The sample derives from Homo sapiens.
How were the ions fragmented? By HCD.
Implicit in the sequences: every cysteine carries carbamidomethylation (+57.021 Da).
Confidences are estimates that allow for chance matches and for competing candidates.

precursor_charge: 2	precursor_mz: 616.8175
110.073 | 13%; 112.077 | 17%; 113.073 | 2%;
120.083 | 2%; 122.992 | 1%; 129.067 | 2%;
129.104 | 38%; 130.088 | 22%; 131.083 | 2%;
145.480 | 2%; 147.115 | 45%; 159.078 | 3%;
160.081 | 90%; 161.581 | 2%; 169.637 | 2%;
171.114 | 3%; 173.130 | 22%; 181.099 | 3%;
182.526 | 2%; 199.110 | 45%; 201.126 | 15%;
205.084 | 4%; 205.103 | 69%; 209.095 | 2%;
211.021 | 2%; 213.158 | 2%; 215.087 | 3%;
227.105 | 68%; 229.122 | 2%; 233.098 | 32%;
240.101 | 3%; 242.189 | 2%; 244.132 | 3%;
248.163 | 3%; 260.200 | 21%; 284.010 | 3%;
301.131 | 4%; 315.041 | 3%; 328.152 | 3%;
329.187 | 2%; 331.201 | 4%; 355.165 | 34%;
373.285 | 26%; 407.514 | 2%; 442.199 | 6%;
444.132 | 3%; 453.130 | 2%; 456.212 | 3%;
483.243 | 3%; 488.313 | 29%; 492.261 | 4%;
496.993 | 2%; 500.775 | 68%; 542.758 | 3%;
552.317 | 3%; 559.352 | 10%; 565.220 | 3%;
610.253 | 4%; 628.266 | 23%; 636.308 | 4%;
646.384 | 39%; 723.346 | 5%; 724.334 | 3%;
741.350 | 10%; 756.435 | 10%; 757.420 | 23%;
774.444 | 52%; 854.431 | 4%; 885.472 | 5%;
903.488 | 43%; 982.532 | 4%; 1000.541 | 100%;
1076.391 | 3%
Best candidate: MTPEQSAN(+0.98)LLK - 99%
Modifications: deamidation on N8
Elemental formula: C52H89N13O19S
Monoisotopic mass: 1231.6118 Da
Error: +7.0 ppm
From protein: Leucine carboxyl methyltransferase 1 (LCMT1, Q9UIC8)
Organism: Homo sapiens
Neutral mass: 1231.620 Da
Order taken from the database: M1-T2
Peak labels:
1000.541 y9
205.103 a2
500.775 y9 2+
227.105 internal PE
774.444 y7
147.115 y1
199.110 internal TP
903.488 y8
646.384 y6
129.104 y1-H2O
355.165 internal PEQ
233.098 b2
488.313 y4
373.285 y3
757.420 y7-NH3
628.266 internal PEQSAN(+0.98)
130.088 y1-NH3
260.200 y2
201.126 internal N(+0.98)L-CO
559.352 y5
756.435 y7-H2O
442.199 internal PEQS
885.472 y8-H2O
982.532 y9-H2O
492.261 y9-NH3 2+
171.114 internal TP-CO
215.087 b2-H2O
456.212 internal TPEQ
181.099 internal TP-H2O
328.152 internal TPE
159.078 internal SA
229.122 internal N(+0.98)L
242.189 y2-H2O
209.095 internal PE-H2O
131.083 internal SA-CO